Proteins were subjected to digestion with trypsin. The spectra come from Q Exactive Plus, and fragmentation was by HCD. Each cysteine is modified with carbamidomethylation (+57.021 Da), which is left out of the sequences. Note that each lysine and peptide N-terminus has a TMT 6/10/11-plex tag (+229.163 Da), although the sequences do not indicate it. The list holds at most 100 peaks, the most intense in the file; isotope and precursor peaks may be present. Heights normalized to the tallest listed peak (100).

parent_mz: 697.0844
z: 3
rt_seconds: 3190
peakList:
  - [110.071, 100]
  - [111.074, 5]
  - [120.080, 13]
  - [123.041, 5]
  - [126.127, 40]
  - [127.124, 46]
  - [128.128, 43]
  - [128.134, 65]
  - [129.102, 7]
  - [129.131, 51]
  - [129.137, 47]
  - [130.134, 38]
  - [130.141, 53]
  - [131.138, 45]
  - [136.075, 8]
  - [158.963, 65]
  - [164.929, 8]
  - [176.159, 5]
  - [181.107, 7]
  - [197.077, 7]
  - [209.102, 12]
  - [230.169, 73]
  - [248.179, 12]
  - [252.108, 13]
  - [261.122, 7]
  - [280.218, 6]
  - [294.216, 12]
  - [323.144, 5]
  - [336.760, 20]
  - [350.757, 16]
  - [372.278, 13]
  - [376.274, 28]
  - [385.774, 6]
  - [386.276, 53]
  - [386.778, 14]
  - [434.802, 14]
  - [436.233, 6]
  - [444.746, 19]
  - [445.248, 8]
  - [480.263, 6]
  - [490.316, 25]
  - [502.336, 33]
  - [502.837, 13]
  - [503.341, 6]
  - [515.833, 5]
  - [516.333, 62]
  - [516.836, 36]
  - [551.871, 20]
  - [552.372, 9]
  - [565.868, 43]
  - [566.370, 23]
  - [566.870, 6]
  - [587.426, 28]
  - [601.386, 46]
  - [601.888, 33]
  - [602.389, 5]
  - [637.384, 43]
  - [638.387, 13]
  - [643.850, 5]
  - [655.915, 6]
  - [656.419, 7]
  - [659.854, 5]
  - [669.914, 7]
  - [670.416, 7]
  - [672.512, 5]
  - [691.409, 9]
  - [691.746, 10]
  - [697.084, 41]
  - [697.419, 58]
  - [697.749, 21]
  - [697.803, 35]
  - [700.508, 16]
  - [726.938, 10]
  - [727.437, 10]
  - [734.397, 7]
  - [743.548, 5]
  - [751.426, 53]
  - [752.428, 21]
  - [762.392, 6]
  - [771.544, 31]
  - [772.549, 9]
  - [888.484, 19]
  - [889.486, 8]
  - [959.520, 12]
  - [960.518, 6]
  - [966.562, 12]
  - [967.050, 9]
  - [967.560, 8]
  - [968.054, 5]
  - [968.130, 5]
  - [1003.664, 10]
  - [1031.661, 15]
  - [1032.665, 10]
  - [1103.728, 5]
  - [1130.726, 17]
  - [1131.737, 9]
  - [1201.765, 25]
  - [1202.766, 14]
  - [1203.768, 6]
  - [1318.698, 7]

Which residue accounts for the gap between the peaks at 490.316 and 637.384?
The distance between the peaks is 147.068, which fits the residue mass of phenylalanine (F), 147.068.

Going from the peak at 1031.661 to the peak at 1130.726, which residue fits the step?
Spacing 99.065 -> valine (V), residue mass 99.068.

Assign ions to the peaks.
376.274 y1 +K, 490.316 y2 +N, 637.384 y3 +F, 751.426 y4 +N, 888.484 y5 +H, 444.746 y5²⁺, 959.520 y6 +A, 480.263 y6²⁺, 1318.698 y9 +PYV, 659.854 y9²⁺, 587.426 b1 +K, 294.216 b1²⁺, 700.508 b2 +I, 350.757 b2²⁺, 771.544 b3 +A, 386.276 b3²⁺, 434.802 b4²⁺ +P, 1031.661 b5 +Y, 516.333 b5²⁺, 1130.726 b6 +V, 565.868 b6²⁺, 1201.765 b7 +A, 601.386 b7²⁺, 669.914 b8²⁺ +H, 726.938 b9²⁺ +N, 734.397 y4-NH3, 436.233 y5-NH3²⁺, 672.512 a2, 743.548 a3, 1003.664 a5, 691.409 precursor-NH3³⁺, 697.084 precursor³⁺, 181.107 int(AH-CO), 209.102 int(AH), 252.108 int(HN), 261.122 int(PY), 323.144 int(AHN), 110.071 imm H, 120.080 imm F, 136.075 imm Y, 230.169 cleaved tag, 126.127 reporter ion, 127.124 reporter ion, 128.128 reporter ion, 128.134 reporter ion, 129.131 reporter ion, 129.137 reporter ion, 130.134 reporter ion, 130.141 reporter ion, 131.138 reporter ion, 111.074 imm H 13C, 386.778 b3²⁺ 13C, 445.248 y5²⁺ 13C, 516.836 b5²⁺ 13C, 566.370 b6²⁺ 13C, 566.870 b6²⁺ 13C2, 601.888 b7²⁺ 13C, 602.389 b7²⁺ 13C2, 638.387 y3 13C, 670.416 b8²⁺ 13C, 691.746 precursor-NH3³⁺ 13C, 697.419 precursor³⁺ 13C, 697.749 precursor³⁺ 13C2, 727.437 b9²⁺ 13C, 752.428 y4 13C, 772.549 b3 13C, 889.486 y5 13C, 960.518 y6 13C, 1032.665 b5 13C, 1131.737 b6 13C, 1202.766 b7 13C, 1203.768 b7 13C2

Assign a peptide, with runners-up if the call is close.
1. KIAPYVAHNFNK - 0.99

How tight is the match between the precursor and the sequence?
Using the theoretical m/z of 697.0890, one obtains an error of -6.6 ppm.